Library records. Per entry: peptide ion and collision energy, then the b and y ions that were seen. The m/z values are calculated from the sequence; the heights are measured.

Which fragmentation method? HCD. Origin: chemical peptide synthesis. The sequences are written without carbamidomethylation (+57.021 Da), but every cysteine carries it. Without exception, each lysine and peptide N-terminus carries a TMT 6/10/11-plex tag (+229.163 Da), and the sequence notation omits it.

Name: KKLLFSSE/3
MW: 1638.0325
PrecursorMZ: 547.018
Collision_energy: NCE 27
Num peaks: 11
148.060 60 y1
235.092 64 y2
294.218 21 b1^2
322.124 21 y3
469.193 10 y4
472.847 19 b2^2
529.389 48 b3^2
585.931 100 b4^2
659.465 83 b5^2
702.981 79 b6^2
746.497 43 b7^2

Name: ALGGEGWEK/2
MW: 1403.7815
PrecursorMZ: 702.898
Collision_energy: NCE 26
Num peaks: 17
301.207 100 b1
376.276 91 y1
414.291 90 b2
471.313 26 b3
505.318 26 y2
528.334 10 b4
552.798 10 y8^2
657.377 96 b5
691.398 9 y3
714.398 22 b6
748.419 87 y4
877.462 10 y5
900.478 24 b7
934.483 27 y6
991.505 92 y7
1029.520 71 b8
1104.589 75 y8

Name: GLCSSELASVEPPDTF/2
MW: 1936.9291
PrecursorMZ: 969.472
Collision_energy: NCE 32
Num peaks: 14
267.134 3 y2
400.276 2 b2
479.214 11 y4
560.306 3 b3
576.266 100 y5
647.338 2 b4
705.309 1 y6
734.370 2 b5
863.413 14 b6
976.497 11 b7
1047.534 13 b8
1134.566 12 b9
1233.635 7 b10
1362.677 29 b11

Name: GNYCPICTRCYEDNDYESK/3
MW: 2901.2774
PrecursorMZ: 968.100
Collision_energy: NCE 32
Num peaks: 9
376.276 17 y1
463.308 33 y2
724.329 33 b4
755.414 67 y4
934.465 17 b6
959.908 100 b13^2
984.484 50 y6
1074.443 67 b15^2
1089.985 17 y15^2

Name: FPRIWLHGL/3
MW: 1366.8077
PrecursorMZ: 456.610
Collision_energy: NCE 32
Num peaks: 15
132.102 11 y1
189.123 16 y2
315.700 7 b3^2
326.182 9 y3
372.242 2 b4^2
377.239 6 b1
439.266 2 y4
465.282 27 b5^2
474.291 3 b2
521.824 100 b6^2
590.353 25 b7^2
618.864 8 b8^2
625.346 1 y5
929.556 2 b5
1042.640 4 b6

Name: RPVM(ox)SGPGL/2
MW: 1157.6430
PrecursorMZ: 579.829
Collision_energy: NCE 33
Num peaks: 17
132.102 4 y1
189.123 3 y2
286.176 100 y3
343.198 26 y4
365.218 8 b4^2
386.271 41 b1
408.734 12 b5^2
430.230 11 y5
437.244 35 b6^2
485.771 16 b7^2
514.281 53 b8^2
577.265 5 y6
582.393 9 b3
729.428 7 b4
773.386 8 y8
816.460 2 b5
873.481 19 b6

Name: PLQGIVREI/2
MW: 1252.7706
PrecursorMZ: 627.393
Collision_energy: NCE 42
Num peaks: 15
132.102 5 y1
327.223 6 b1
417.246 13 y3
440.307 32 b2
497.324 23 b7^2
516.314 9 y4
561.845 9 b8^2
568.366 31 b3
625.387 100 b4
629.398 5 y5
686.420 27 y6
738.471 61 b5
814.478 17 y7
837.540 23 b6
927.562 15 y8

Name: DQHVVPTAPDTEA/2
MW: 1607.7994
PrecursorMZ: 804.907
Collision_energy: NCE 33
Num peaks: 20
219.098 4 y2
320.145 14 y3
345.197 19 b1
435.172 2 y4
453.256 2 b6^2
473.256 26 b2
503.780 6 b7^2
532.225 54 y5
539.298 5 b8^2
603.262 10 y6
610.315 82 b3
645.338 3 b10^2
709.383 100 b4
760.383 1 b12^2
801.362 11 y8
808.451 96 b5
900.431 1 y9
905.504 1 b6
1006.552 5 b7
1077.589 9 b8

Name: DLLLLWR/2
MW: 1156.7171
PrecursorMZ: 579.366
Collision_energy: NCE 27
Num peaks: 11
175.119 74 y1
345.197 39 b1
361.198 8 y2
458.281 16 b2
571.365 28 b3
587.366 13 y4
684.449 40 b4
700.450 20 y5
797.533 100 b5
813.535 31 y6
983.613 20 b6

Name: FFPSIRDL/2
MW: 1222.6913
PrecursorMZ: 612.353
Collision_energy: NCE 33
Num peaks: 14
132.102 7 y1
247.129 26 y2
377.239 91 b1
403.230 7 y3
489.292 79 b6^2
516.314 6 y4
524.307 100 b2
546.806 99 b7^2
603.346 31 y5
621.360 3 b3
700.399 72 y6
708.392 64 b4
821.476 28 b5
847.467 52 y7

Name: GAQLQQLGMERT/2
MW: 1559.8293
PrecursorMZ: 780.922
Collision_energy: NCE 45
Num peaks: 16
120.066 3 y1
276.167 19 y2
287.192 28 b1
358.229 45 b2
405.209 2 y3
486.287 100 b3
536.250 2 y4
593.271 8 y5
599.371 37 b4
706.355 4 y6
727.430 33 b5
834.414 3 y7
855.489 17 b6
962.472 3 y8
1025.594 3 b8
1075.556 4 y9